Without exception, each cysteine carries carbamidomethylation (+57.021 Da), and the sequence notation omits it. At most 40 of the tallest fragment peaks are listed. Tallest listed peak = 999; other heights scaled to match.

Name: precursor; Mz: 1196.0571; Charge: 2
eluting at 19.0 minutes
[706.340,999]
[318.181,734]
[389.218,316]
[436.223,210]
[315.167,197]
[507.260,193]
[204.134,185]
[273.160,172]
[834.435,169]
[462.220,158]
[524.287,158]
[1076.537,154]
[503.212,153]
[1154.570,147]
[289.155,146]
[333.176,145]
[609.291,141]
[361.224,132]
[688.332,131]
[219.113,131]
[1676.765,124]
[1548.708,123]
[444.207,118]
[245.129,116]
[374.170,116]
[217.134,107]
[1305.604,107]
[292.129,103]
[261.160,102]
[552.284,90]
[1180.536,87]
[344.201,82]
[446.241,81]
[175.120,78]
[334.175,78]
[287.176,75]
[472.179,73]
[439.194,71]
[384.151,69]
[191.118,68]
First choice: GLFAYYGAGWNDNQKPFEEGK (prob. 0.99)
PTMs: none
Monoisotopic mass: 2390.0968 Da
Cleavages seen: 13 of 20
Observed mass: 2390.100 Da
Residues the ladder does not order: G1-F3, G7-A8, G9-W10, N11-D12, N13-Q14, G20-K21
Ion assignments:
internal-FA-CO 191.118
y2 204.134
internal-PF-CO 217.134
internal-FA 219.113
internal-PF 245.129
internal-LF 261.160
internal-YGA 292.129
y3-H2O 315.167
b3 318.181
y3 333.176
a4 361.224
internal-PFE 374.170
b4 389.218
y4-H2O 444.207
y4 462.220
internal-NDNQ 472.179
internal-PFEE 503.212
a5 524.287
b5 552.284
y5 609.291
y6-H2O 688.332
y6 706.340
y7 834.435
y9 1076.537
y11 1305.604
y13 1548.708
y15 1676.765

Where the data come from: The peptides come from proteins digested with trypsin. Data were collected with HCD fragmentation on Q Exactive.